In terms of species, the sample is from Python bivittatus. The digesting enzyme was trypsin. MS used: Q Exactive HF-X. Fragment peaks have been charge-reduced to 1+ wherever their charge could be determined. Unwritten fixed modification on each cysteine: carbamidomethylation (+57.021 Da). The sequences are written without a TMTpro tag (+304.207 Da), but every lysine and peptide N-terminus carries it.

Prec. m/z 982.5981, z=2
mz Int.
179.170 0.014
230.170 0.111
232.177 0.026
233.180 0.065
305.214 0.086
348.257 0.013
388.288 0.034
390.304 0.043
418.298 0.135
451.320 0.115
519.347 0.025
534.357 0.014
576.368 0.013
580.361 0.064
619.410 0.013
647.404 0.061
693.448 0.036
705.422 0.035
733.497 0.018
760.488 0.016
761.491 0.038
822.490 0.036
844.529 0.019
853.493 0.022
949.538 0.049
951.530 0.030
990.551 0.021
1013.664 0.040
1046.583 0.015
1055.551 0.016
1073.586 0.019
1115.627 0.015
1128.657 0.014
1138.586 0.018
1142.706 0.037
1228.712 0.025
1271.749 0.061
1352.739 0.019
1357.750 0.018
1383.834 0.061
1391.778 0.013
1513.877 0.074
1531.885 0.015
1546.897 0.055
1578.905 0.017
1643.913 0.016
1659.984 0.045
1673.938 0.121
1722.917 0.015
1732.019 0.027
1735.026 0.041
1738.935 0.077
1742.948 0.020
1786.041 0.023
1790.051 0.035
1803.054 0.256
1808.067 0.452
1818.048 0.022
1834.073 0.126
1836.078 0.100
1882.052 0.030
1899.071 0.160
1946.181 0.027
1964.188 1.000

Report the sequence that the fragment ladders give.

Given a precursor m/z of 982.5981 and a charge of 2+, the neutral mass equals 1963.182 Da.

y ions, from the C-terminus, starting at water plus a proton (19.018):
y1 451.320: +432.302 = K(+304.21)
y2 580.361: +129.041 = E
y3 693.448: +113.087 = L/I
y4 822.490: +129.042 = E
y5 951.530: +129.040 = E
y6 1383.834: +432.304 = K(+304.21)
y7 1546.897: +163.063 = Y
MH+ minus the last y ion: 417.29 = L/I with the terminal +304.21

b ions: N-terminus first, starting mass one proton (1.007):
b1 418.298: +417.291 = L/I with the terminal +304.21
b3 1013.664: +595.366 = tentatively K(+304.21) + Y, order unknown
b4 1142.706: +129.042 = E
b5 1271.749: +129.043 = E
b7 1513.877: +242.128 = tentatively E + L/I, order unknown
Step from the last b ion to MH+ less water: 432.30 = K(+304.21)

LYKEELEK matches; calculated mass 1963.181 Da. The mass differences alone cannot distinguish L from I.

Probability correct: 0.99
Fragment assignments:
451.320  y1
580.361  y2
693.448  y3
822.490  y4
951.530  y5
1383.834  y6
1546.897  y7
418.298  b1
1013.664  b3
1142.706  b4
1271.749  b5
1513.877  b7
390.304  a1
1964.188  precursor
305.214  whole tag